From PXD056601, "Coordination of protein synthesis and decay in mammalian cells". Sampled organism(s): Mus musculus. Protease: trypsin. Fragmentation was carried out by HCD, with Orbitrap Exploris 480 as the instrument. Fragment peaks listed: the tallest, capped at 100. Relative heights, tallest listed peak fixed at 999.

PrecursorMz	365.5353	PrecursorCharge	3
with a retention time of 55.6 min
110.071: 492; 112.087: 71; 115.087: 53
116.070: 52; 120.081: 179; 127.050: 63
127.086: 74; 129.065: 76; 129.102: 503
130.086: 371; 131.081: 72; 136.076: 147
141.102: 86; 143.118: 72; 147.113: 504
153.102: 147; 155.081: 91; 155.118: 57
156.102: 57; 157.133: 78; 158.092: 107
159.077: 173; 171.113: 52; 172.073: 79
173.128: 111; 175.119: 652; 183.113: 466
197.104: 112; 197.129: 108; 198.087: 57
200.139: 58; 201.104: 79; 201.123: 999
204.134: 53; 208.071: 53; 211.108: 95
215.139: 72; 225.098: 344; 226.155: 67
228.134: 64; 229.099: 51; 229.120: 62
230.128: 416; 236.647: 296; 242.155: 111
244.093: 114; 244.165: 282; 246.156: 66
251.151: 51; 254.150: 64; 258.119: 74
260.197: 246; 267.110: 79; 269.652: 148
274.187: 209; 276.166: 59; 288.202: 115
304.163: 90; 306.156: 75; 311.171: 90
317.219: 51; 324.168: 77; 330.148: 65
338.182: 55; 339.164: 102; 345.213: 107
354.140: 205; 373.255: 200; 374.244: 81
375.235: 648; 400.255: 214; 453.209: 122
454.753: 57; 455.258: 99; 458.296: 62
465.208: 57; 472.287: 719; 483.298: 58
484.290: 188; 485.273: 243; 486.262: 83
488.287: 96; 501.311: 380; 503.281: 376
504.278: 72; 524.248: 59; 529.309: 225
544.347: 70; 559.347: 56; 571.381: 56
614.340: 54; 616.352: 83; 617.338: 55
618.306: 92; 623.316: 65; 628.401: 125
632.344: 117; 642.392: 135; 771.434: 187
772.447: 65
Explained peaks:
mz,ion
175.119,y1
288.202,y2
375.235,y3
472.287,y4
236.647,y4²⁺
529.309,y5
642.392,y6
771.434,y7
454.753,y8²⁺
324.168,b3
453.209,b4
623.316,b6
158.092,y1-NH3
455.258,y4-NH3
228.134,y4-NH3²⁺
306.156,b3-H2O
354.140,int SHE
110.071,imm(H)
112.087,imm(R-NH3)
Candidates, best first:
1. VSHELGPSLR: firm
PTMs: none
Calculated mass: 1093.5880 Da
Precursor error: -3.6 ppm
Matched intensity: 28%
Residues whose order the peaks leave open: V1-S2
Likely co-fragmented peptide: TGLITPK/2 at m/z 365.23, with y1 147.113, b2 159.077, y2 244.165, y3 345.213, y4 458.296, y5 571.381, y6 628.401